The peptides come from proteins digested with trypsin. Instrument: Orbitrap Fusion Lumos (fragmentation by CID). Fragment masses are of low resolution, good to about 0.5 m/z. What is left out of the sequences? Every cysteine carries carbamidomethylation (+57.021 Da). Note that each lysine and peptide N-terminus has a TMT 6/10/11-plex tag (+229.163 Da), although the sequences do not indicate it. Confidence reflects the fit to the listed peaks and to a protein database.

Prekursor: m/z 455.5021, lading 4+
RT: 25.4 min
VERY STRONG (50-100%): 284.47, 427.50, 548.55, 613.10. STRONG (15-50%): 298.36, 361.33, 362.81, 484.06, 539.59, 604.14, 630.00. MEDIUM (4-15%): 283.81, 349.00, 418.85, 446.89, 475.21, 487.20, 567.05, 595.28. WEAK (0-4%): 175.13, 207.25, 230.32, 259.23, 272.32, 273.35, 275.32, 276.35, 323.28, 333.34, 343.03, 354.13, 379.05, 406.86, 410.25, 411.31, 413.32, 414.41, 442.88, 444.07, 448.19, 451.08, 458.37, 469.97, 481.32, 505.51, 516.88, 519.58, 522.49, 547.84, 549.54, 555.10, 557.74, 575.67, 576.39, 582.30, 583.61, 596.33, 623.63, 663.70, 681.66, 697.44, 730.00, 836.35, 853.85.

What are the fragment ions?
y2 at 272.32, b3++ at 298.36, a1 at 333.34, b1 at 361.33, b4++ at 362.81, y6++ at 379.05, y3-NH3 at 411.31, y7++ or b5++ at 427.50, b2 at 458.37, y8++ or b6++ at 484.06, y9-H2O++ or y4-NH3 at 539.59, y9++ at 548.55, b3 at 595.28, b3 iso1 at 596.33, y10-H2O++ at 604.14, y10++ at 613.10, y11++ at 681.66

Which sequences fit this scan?
1) MPHEELPSLQRPR	99%

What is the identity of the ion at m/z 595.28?
m/z 595.28 is b3: the first 3 residues (MPH), charge 1+.